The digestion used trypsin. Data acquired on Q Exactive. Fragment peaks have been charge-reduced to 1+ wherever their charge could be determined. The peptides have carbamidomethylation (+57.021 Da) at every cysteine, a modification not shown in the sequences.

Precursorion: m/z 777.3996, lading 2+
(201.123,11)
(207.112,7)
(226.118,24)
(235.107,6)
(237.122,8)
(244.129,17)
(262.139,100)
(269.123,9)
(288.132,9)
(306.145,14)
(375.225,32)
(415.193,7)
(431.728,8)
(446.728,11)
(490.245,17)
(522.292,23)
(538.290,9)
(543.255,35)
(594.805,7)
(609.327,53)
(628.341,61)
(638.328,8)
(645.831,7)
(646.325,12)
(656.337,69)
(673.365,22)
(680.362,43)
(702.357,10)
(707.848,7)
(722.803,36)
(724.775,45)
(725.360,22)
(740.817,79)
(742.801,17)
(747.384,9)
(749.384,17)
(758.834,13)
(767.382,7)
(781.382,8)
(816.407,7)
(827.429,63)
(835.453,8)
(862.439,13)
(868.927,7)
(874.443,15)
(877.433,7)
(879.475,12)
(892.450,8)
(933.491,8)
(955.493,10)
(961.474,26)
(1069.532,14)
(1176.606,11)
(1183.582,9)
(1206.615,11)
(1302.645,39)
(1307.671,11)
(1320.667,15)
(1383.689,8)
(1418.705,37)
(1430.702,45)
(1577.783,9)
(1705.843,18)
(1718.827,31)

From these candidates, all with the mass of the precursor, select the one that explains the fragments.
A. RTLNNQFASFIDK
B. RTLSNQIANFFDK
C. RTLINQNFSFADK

Option A, RTLNNQFASFIDK.

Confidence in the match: 0.90
Interpreted peaks: 244.129 -> y2-H2O, 262.139 -> y2, 288.132 -> internal FAS-H2O, 306.145 -> internal FAS, 375.225 -> y3, 522.292 -> y4, 609.327 -> y5, 638.328 -> b11-NH3++, 680.362 -> y6, 827.429 -> y7, 874.443 -> b7, 955.493 -> y8, 1069.532 -> y9, 1183.582 -> y10